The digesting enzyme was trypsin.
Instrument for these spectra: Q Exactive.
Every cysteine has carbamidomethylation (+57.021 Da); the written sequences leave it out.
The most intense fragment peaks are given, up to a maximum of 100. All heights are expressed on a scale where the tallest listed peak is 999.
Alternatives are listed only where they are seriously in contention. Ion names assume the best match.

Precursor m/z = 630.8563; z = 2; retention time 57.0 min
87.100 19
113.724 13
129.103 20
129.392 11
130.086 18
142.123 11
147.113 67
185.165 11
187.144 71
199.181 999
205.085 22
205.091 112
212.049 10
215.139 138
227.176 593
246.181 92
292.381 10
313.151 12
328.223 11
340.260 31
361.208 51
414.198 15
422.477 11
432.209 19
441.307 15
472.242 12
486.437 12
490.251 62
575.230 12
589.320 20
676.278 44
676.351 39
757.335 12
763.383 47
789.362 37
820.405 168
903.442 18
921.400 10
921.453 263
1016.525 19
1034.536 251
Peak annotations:
147.113  y1+
246.181  y2+
361.208  y3+
490.251  y4+
589.320  y5+
676.351  y6+
763.383  y7+
820.405  y8+
921.453  y9+
1034.536  y10+
227.176  b2+
340.260  b3+
441.307  b4+
129.103  y1-H2O+
130.086  y1-NH3+
472.242  y4-H2O+
903.442  y9-H2O+
1016.525  y10-H2O+
199.181  a2+
187.144  internal IT-CO
215.139  internal IT
328.223  internal IIT
Likeliest peptide: LIITGSSVEDVK [secure, 99%]
Mods: none
Monoisotopic mass: 1259.6973 Da
Mass error: +0.6 ppm
Share of listed intensity explained: 88%
Bond coverage: 10 of 11
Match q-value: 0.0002